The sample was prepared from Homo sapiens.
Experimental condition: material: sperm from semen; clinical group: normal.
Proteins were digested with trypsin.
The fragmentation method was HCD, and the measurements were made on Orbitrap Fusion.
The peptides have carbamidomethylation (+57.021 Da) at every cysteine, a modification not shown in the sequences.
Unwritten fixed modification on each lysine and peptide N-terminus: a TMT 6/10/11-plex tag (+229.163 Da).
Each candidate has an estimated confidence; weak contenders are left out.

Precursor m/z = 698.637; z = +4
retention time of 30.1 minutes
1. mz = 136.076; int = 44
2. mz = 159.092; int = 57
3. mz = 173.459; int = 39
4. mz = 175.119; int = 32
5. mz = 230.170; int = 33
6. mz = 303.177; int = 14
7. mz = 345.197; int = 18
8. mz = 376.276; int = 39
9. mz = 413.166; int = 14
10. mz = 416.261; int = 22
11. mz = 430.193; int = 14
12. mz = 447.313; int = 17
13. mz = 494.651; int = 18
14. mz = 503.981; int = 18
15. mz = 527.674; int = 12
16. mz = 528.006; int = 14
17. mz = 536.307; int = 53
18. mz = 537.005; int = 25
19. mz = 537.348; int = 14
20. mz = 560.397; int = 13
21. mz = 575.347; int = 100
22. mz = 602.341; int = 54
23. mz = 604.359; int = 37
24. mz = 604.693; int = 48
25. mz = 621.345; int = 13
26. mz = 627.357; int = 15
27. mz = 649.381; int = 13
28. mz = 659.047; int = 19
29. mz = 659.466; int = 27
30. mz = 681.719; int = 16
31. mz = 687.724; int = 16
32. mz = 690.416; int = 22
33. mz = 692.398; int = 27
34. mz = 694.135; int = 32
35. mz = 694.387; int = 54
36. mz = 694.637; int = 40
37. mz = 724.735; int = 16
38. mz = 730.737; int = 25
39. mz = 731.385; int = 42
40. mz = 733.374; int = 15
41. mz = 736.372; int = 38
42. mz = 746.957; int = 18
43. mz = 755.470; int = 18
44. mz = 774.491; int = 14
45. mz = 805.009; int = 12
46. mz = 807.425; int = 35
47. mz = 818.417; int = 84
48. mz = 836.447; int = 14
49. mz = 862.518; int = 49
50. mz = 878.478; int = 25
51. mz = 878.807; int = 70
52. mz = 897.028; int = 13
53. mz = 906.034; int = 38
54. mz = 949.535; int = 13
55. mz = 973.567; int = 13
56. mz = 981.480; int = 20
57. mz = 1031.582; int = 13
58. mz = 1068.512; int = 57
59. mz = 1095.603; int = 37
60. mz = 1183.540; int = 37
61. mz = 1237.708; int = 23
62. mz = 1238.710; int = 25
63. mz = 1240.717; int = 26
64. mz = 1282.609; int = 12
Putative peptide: KLQERPWLVDSYSEWLQR
Conf.: near certain
Not ruled out: n/a
Chemical formula: C123[13C]8H201N31[15N]2O34 | Backbone bonds with an ion: 10 of 17 | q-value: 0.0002 | From protein: 4'-phosphopantetheine phosphatase (PANK4, Q9NVE7) | Residues: 592-609 | Residues the ladder does not order: K1-L8
Annotated peaks: 575.347 is b10^3+; 818.417 is y6; 159.092 is imm W; 1068.512 is y8; 694.387 is p-NH3^4+; 602.341 is y4; 862.518 is b10^2+; 604.693 is b11^3+ 13C; 136.076 is imm Y; 731.385 is y5; 694.637 is p-NH3^4+ 13C; 906.034 is b11^2+; 604.359 is b11^3+; 1095.603 is b14^2+; 1183.540 is y9; 230.170 is whole tag; 175.119 is y1; 694.135 is p-H2O^4+; 730.737 is b14^3+; 537.005 is b9^3+; 690.416 is b7-NH3^2+; 416.261 is y3; 981.480 is y7; 755.470 is b8^2+; 746.957 is b8-NH3^2+; 503.981 is b8^3+; 687.724 is b13^3+; 303.177 is y2; 897.028 is b11-H2O^2+; 1282.609 is y10; 805.009 is b9^2+
Further peaks fit a co-eluting peptide: DLYDVLAK/2 at m/z 697.92, with 376.276 is y1; 447.313 is y2; 560.397 is y3; 621.345 is b3; 659.466 is y4; 736.372 is b4; 774.491 is y5